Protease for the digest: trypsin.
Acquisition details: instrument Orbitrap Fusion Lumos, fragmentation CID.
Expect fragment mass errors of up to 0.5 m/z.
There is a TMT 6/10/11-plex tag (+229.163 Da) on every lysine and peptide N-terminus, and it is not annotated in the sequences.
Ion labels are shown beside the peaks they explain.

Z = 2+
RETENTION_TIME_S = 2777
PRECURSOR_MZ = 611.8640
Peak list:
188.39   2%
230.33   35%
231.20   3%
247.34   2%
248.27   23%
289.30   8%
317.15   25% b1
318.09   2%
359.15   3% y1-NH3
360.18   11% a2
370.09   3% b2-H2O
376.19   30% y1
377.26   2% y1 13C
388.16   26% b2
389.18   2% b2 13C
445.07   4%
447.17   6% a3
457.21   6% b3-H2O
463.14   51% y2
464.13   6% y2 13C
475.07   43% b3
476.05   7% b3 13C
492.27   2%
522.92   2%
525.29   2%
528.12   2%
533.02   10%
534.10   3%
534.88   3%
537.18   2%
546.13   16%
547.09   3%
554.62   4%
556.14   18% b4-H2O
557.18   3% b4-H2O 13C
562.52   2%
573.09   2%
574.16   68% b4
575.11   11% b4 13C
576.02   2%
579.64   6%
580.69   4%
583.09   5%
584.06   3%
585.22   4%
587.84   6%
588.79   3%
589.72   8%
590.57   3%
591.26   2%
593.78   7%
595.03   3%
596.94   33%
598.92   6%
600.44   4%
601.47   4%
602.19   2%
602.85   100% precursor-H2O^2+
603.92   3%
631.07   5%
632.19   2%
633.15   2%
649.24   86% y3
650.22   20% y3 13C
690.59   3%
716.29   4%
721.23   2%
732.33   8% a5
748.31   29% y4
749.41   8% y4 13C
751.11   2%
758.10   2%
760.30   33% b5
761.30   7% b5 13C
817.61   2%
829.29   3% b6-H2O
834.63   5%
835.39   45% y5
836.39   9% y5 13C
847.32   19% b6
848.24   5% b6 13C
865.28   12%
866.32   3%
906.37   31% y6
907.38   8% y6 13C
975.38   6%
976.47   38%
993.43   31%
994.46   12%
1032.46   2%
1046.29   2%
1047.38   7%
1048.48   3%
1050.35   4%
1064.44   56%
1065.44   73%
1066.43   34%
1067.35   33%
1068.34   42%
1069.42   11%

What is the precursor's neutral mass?
Result 1221.713 Da; calc: (m/z − 1.00728) × 2.

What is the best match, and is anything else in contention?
{"SASVWSK": "almost certain, 99%"}

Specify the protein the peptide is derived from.
Trinucleotide repeat-containing gene 6B protein (TNRC6B, Q9UPQ9), residues 933 to 939.

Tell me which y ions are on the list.
y1, y2, y3, y4, y5 and y6.

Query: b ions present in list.
b1, b2, b3, b4, b5 and b6.